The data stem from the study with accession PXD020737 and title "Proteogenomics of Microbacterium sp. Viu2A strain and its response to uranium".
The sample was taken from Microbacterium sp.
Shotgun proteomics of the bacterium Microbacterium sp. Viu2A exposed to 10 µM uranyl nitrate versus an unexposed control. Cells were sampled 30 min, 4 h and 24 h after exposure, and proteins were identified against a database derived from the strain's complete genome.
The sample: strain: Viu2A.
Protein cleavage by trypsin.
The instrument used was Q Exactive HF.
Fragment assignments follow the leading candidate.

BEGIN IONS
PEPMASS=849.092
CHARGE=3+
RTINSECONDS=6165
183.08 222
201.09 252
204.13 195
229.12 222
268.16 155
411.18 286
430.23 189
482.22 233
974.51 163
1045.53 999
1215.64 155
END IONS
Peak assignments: 204.13 (y(2)); 430.23 (y(4)); 1045.53 (y(9)); 1215.64 (y(11)); 201.09 (b(2)); 183.08 (b(2)-H2O); 411.18 (b(4)-H2O); 482.22 (b(5)-H2O); 229.12 (int(ID)); 268.16 (int(GLP))
Leading candidate: EAIDAVIDLENM(ox)GLPFNRTPEGK (confidence 60%) or something unlisted (confidence 40%)